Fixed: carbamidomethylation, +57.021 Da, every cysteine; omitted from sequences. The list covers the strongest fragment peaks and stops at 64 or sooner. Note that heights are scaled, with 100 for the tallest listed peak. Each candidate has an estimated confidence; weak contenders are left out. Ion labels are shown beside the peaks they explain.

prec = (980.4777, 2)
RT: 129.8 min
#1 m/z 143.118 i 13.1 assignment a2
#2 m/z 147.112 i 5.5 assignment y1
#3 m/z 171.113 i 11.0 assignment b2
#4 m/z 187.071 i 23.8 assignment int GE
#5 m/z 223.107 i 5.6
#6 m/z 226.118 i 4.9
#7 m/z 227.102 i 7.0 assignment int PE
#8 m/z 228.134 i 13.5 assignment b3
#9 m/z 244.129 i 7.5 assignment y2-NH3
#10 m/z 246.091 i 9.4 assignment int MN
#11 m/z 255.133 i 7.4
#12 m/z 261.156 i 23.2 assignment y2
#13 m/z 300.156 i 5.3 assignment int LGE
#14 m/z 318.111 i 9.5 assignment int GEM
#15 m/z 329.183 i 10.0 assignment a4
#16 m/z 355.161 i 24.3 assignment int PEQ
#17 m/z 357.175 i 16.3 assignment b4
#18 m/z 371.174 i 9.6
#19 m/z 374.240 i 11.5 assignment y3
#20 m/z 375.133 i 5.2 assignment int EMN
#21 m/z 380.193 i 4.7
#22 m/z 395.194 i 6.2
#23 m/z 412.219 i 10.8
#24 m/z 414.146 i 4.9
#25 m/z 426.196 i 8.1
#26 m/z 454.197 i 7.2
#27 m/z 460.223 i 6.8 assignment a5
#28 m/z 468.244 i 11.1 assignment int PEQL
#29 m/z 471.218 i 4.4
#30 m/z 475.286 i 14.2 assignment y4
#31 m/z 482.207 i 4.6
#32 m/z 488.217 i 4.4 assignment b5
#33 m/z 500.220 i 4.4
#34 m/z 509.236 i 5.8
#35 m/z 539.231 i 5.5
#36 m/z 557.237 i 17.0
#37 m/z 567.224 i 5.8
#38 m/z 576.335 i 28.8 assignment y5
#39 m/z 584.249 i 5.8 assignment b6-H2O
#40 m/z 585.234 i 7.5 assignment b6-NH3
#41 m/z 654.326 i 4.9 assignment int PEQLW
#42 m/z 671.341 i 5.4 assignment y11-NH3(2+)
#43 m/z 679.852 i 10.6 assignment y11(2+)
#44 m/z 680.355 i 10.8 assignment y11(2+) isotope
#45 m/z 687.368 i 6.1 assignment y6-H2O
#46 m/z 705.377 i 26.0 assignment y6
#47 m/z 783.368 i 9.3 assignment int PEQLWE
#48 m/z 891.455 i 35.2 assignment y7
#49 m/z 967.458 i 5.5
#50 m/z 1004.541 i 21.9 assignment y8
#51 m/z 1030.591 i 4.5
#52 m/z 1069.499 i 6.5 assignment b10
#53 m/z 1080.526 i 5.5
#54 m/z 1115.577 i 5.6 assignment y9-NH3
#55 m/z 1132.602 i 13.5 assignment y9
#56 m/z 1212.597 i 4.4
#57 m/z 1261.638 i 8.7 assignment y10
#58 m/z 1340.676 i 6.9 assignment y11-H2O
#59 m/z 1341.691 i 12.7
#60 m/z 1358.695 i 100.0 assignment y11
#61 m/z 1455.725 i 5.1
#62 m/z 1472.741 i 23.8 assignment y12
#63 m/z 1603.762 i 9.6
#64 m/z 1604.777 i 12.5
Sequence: GLGEMNPEQLWETTLNK
Estimated confidence: near certain
Mods: none
Chemical formula: C85H134N22O29S
Precursor error: +0.0 ppm
Intensity explained: 76%
Backbone bonds with an ion: 15 of 16
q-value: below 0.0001
Source protein: DNA gyrase subunit B (gyrB, A0A150WQR5)
Residues: 749-765
Neutral mass: 1958.941 Da
Stretches of unproven order: G1-L2

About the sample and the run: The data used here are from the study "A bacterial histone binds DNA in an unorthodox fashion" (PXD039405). Experimental condition: organism: Bdellovibrio bacteriovorus; material: cells; extract: whole cell extract; method: Q Exactive, HCD, 120 min gradient. The digestion used trypsin. Spectra were acquired by HCD fragmentation.